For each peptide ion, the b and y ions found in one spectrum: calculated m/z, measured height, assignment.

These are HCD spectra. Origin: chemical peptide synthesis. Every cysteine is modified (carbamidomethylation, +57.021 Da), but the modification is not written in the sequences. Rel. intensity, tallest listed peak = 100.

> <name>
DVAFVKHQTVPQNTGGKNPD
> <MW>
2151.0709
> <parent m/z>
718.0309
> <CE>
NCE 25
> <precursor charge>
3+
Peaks
215.103 : 14.5 <b(2)>
231.098 : 38.7 <y(2)>
286.140 : 11.3 <b(3)>
345.140 : 6.5 <y(3)>
433.208 : 6.5 <b(4)>
463.248 : 3.2 <b(8)²⁺>
513.772 : 11.3 <b(9)²⁺>
514.244 : 100.0 <y(10)²⁺>
532.277 : 4.8 <b(5)>
563.306 : 19.4 <b(10)²⁺>
587.278 : 9.7 <y(6)>
611.833 : 1.6 <b(11)²⁺>
675.862 : 4.8 <b(12)²⁺>
688.326 : 6.5 <y(7)>
732.883 : 3.2 <b(13)²⁺>
746.861 : 1.6 <y(14)²⁺>
783.407 : 3.2 <b(14)²⁺>
802.369 : 11.3 <y(8)>
810.908 : 4.8 <y(15)²⁺>
860.442 : 4.8 <y(16)²⁺>
904.476 : 6.5 <b(17)²⁺>
925.489 : 3.2 <b(8)>
930.428 : 1.6 <y(9)>
933.977 : 4.8 <y(17)²⁺>
961.498 : 14.5 <b(18)²⁺>
969.495 : 6.5 <y(18)²⁺>
1026.537 : 3.2 <b(9)>
1027.480 : 33.9 <y(10)>
1125.605 : 30.6 <b(10)>

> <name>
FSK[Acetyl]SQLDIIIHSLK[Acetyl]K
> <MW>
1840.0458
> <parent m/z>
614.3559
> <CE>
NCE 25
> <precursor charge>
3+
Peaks
147.113 : 4.0 <y(1)>
235.108 : 13.0 <b(2)>
317.218 : 2.0 <y(2)>
327.700 : 5.0 <y(5)²⁺>
384.242 : 6.0 <y(6)²⁺>
405.213 : 8.0 <b(3)>
424.711 : 1.0 <b(7)²⁺>
430.302 : 1.0 <y(3)>
440.784 : 5.0 <y(7)²⁺>
481.253 : 4.0 <b(8)²⁺>
492.245 : 4.0 <b(4)>
497.326 : 14.0 <y(8)²⁺>
517.334 : 11.0 <y(4)>
537.795 : 3.0 <b(9)²⁺>
554.840 : 7.0 <y(9)²⁺>
611.382 : 17.0 <y(10)²⁺>
620.304 : 3.0 <b(5)>
654.393 : 18.0 <y(5)>
662.867 : 2.0 <b(11)²⁺>
675.411 : 17.0 <y(11)²⁺>
718.927 : 100.0 <y(12)²⁺>
767.477 : 15.0 <y(6)>
803.980 : 67.0 <y(13)²⁺>
847.496 : 47.0 <y(14)²⁺>
848.415 : 8.0 <b(7)>
880.561 : 8.0 <y(7)>
961.499 : 8.0 <b(8)>
993.646 : 3.0 <y(8)>
1074.583 : 3.0 <b(9)>
1108.672 : 3.0 <y(9)>

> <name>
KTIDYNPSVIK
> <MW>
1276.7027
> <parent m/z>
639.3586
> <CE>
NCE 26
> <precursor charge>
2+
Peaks
147.113 : 30.2 <y(1)>
230.150 : 19.8 <b(2)>
260.197 : 39.6 <y(2)>
343.234 : 9.3 <b(3)>
359.265 : 5.8 <y(3)>
446.297 : 1.2 <y(4)>
458.261 : 34.9 <b(4)>
460.230 : 4.7 <b(8)²⁺>
509.764 : 2.3 <b(9)²⁺>
524.787 : 1.2 <y(9)²⁺>
543.350 : 32.6 <y(5)>
566.306 : 3.5 <b(10)²⁺>
575.311 : 2.3 <y(10)²⁺>
621.324 : 9.3 <b(5)>
657.393 : 20.9 <y(6)>
735.367 : 11.6 <b(6)>
820.456 : 51.2 <y(7)>
919.452 : 9.3 <b(8)>
935.483 : 53.5 <y(8)>
1018.520 : 46.5 <b(9)>
1048.567 : 75.6 <y(9)>
1131.604 : 40.7 <b(10)>
1149.615 : 100.0 <y(10)>